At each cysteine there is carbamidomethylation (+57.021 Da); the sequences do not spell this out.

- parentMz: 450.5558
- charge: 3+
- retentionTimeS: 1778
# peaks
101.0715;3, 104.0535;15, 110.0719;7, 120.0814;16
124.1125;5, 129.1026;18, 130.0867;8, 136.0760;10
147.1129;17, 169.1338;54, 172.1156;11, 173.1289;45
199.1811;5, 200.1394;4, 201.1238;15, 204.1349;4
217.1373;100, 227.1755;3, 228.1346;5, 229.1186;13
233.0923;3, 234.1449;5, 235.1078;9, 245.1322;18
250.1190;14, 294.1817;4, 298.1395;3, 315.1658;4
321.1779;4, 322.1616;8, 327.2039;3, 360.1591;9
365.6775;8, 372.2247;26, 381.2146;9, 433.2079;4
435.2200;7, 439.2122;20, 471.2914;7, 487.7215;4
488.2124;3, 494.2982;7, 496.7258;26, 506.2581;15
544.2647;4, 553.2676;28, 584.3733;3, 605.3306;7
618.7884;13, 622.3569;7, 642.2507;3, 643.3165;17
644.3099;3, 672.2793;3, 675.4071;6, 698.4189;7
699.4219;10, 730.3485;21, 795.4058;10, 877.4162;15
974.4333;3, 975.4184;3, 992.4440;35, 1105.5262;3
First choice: IMIDFSHANSSK
Confidence in the match: 0.99
Modifications: none
Chemical formula: C58H92N16O19S
Error: +0.8 ppm
Matched intensity: 61%
Source protein: Phospho-2-dehydro-3-deoxyheptonate aldolase (aroG, A0A6L9JM44)
Taxon: Photorhabdus laumondii
Stretches of unproven order: none
Annotated peaks:
immonium M	104.0535
immonium H	110.0719
immonium F	120.0814
y1-H2O	129.1026
y1-NH3	130.0867
y1	147.1129
a2	217.1373
ID internal	229.1186
y2	234.1449
FS internal	235.1078
b2	245.1322
y3	321.1779
y6(2+)	322.1616
MID internal	360.1591
y7(2+)	365.6775
y4	435.2200
y8(2+)	439.2122
y9-H2O(2+)	487.7215
y9-NH3(2+)	488.2124
y9(2+)	496.7258
y5	506.2581
y10-H2O(2+)	544.2647
y10(2+)	553.2676
y11(2+)	618.7884
y6	643.3165
y6 isotope	644.3099
y7	730.3485
y8	877.4162
y9-H2O	974.4333
y9-NH3	975.4184
y9	992.4440
y10	1105.5262
Likely also present: SLNLVPAGK/2 at m/z 449.77, with b2 201.1238, y2 204.1349, b3 315.1658, y4 372.2247, y5 471.2914, y6 584.3733, y7 698.4189

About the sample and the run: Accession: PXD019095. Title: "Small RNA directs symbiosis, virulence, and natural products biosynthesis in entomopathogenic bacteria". Sample source (organism): Photorhabdus laumondii. Enzymatic digestion was performed using trypsin. The data come from Q Exactive.